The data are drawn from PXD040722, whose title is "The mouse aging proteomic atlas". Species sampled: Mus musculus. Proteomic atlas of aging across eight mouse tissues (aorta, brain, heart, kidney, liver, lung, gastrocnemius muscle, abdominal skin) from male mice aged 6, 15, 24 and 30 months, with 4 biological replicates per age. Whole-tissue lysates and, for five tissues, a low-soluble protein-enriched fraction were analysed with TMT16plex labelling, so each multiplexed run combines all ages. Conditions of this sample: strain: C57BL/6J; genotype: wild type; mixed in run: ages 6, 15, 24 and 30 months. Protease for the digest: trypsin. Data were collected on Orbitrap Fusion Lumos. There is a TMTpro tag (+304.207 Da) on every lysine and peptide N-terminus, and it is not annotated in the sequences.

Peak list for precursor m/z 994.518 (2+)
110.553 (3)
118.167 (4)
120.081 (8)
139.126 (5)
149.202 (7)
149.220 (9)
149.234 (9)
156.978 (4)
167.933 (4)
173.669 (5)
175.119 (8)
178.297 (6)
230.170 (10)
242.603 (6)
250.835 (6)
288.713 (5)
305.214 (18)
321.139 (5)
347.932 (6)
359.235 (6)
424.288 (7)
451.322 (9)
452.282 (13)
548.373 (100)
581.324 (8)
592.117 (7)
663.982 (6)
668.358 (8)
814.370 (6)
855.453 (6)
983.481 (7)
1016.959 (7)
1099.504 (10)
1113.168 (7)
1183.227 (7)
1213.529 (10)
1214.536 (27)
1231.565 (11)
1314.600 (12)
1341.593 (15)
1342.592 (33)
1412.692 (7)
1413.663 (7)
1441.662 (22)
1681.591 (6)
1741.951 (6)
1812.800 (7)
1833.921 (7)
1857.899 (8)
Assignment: FESWEDDQVPK
Est. probability: 99%
Modifications: only the fixed ones
Molecular formula: C78[13C]14H136N16[15N]4O28
From protein: Lipopolysaccharide-responsive and beige-like anchor protein (Lrba, Q9ESE1)
Protein positions: 2281-2291
Neutral mass: 1987.021 Da
Order not shown by the fragments: W4-E5
Assignments:
Imm-F 120.081
cleaved tag 305.214
a1 424.288
y1 451.322
b1 452.282
y2 548.373
b2 581.324
b3 668.358
b5 983.481
b7 1213.529
b8 1341.593